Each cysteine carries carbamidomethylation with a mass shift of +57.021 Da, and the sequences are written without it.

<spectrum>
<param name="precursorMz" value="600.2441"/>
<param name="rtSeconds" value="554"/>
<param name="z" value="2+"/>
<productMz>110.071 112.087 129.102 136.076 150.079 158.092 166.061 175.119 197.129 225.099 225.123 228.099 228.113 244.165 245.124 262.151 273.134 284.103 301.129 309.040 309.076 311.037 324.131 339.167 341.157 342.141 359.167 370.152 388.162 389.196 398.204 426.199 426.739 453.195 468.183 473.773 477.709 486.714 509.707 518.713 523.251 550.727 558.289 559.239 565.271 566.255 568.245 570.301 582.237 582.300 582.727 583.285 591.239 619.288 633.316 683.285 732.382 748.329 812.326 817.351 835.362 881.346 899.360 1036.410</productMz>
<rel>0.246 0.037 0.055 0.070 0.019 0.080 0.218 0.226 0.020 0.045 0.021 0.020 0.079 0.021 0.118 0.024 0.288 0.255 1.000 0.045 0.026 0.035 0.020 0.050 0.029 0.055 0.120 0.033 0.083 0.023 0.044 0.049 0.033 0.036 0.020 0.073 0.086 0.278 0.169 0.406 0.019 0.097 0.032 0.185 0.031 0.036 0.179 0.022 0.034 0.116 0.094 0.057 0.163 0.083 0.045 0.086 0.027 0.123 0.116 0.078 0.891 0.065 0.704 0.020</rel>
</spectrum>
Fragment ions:
imm(H): 110.071
imm(R-NH3): 112.087
imm(Y): 136.076
y1-NH3: 158.092
y1: 175.119
internal HS: 225.099
a2: 273.134
b2: 301.129
b3-H2O: 370.152
b3: 388.162
y3-CH4SO: 389.196
y3: 453.195
y8-CH4SO(2+): 486.714
y8-H2O(2+): 509.707
y8(2+): 518.713
precursor-CH4SO(2+): 568.245
y4: 582.237
precursor-H2O(2+): 591.239
y5-CH4SO: 619.288
y5: 683.285
y6-CH4SO: 748.329
y6: 812.326
y7-CH4SO: 835.362
y7-H2O: 881.346
y7: 899.360
y8: 1036.410
Sequences that fit: {"YHSETEM[Oxidation]MR": "55%", "YHSETEMM[Oxidation]R": "40%"}
The peaks do not settle the modification site.
Neutral mass: 1198.474 Da

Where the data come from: Peptides were produced with trypsin as the protease. Fragmentation by HCD; spectra measured on Orbitrap Exploris 480.